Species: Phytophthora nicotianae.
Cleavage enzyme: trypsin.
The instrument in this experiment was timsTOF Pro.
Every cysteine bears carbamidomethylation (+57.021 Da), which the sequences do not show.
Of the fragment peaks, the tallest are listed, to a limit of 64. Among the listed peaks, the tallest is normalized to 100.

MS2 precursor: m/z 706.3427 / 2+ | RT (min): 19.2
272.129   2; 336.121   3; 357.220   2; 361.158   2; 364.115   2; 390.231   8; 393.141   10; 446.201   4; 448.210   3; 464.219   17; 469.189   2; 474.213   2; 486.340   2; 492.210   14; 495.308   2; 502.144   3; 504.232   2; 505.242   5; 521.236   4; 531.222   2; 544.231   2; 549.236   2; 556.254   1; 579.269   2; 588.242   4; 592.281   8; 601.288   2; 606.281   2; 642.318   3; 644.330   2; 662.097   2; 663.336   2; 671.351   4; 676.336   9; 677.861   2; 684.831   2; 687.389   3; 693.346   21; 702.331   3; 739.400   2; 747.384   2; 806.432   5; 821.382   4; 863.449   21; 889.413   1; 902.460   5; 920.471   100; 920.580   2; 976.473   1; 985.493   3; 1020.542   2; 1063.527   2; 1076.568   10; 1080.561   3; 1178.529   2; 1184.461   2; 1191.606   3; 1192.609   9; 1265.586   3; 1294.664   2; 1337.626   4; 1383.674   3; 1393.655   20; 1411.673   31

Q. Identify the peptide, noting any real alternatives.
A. GYDGVGGLTSDGVSK [0.99]

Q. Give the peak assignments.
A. 390.231 [y4], 693.346 [y7], 806.432 [y8], 863.449 [y9], 920.471 [y10], 1076.568 [y12], 1191.606 [y13], 336.121 [b3], 393.141 [b4], 492.210 [b5], 549.236 [b6], 1178.529 [b13], 1265.586 [b14], 902.460 [y10-18], 1337.626 [y14-17], 531.222 [b6-18], 588.242 [b7-18], 889.413 [b10-18], 464.219 [a5], 521.236 [a6], 1411.673 [precursor]

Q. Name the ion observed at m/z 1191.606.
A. m/z 1191.606 is y13: the last 13 residues (DGVGGLTSDGVSK), charge 1+.

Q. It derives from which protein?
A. DUF2817 domain-containing protein (L916_13575, W2ILB4), residues 315 to 329; it is shared, with other genes numbering 2.